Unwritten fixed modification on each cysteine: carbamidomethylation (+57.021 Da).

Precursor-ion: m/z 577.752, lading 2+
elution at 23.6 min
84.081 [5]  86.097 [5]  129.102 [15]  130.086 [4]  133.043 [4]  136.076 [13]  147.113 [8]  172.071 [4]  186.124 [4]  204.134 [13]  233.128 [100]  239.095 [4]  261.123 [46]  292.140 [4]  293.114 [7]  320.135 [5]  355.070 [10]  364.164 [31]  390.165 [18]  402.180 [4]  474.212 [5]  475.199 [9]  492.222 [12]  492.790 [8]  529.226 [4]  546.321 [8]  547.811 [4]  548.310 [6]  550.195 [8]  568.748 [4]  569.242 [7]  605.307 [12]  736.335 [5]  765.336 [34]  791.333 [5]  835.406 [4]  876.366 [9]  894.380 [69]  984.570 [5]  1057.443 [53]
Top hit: PYECLQCGK (0.50) or PYECIQCGK (0.50)
Observed mass: 1153.489 Da
Ions assigned for the first candidate: y1 at 147.113; y2 at 204.134; y3 at 364.164; y4 at 492.222; y5 at 605.307; y6 at 765.336; y7 at 894.380; y8 at 1057.443; y8++ at 529.226; b2 at 261.123; b3 at 390.165; b4 at 550.195; b6 at 791.333; y1-H2O at 129.102; y1-NH3 at 130.086; y2-H2O at 186.124; y4-H2O at 474.212; y4-NH3 at 475.199; y7-H2O at 876.366; a2 at 233.128; parent-H2O++ at 568.748; parent-NH3++ at 569.242; int YE at 293.114; int CLQ at 402.180; Imm-K-NH3 at 84.081; Imm-L/I at 86.097; Imm-C(cam) at 133.043; Imm-Y at 136.076

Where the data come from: The biological source of the sample is Homo sapiens. The sample: strain: U2OS; treatment: hydroxyurea; time: 2 h; extract: His10-SUMO-2 conjugate purification (denaturing). Digestion: trypsin. For these spectra the fragmentation method was HCD.